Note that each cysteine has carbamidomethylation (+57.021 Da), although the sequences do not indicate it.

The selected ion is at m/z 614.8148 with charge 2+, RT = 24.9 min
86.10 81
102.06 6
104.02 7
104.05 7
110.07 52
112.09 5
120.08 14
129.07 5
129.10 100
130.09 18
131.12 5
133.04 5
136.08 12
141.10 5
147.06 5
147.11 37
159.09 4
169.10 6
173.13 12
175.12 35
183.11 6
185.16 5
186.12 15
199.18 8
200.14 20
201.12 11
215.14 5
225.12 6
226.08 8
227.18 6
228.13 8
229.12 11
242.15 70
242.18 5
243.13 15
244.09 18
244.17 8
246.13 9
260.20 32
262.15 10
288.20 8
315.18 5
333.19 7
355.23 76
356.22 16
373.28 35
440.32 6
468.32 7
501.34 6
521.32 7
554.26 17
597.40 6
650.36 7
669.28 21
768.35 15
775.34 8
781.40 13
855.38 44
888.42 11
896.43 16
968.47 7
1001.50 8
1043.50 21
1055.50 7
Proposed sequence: GKFDMEAFKR
Chance of being right: 90%
Chemical formula: C55H85N15O15S
Bonds covered: 6 of 9
Species: Trichuris suis
Precursor neutral mass: 1227.615 Da
Residues the ladder does not order: G1-K2, A7-K9
Assignments: 102.06 is immonium E, 104.05 is immonium M, 112.09 is immonium R-NH3, 120.08 is immonium F, 169.10 is b2-NH3, 175.12 is y1, 186.12 is b2, 315.18 is b3-H2O, 333.19 is b3, 521.32 is y4, 650.36 is y5, 781.40 is y6, 896.43 is y7, 1043.50 is y8

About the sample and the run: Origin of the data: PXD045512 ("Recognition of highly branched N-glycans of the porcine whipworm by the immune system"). The sample originates from Trichuris suis. The study characterises N-glycans of the porcine whipworm Trichuris suis and tests their recognition by lectins, C-reactive protein and infected pig sera using a natural glycan microarray. The deposited LC-MS/MS run is a proteomic identification of a selected SDS-PAGE gel band from worm material. Enzyme used for proteolysis: trypsin. These spectra were measured on Q Exactive.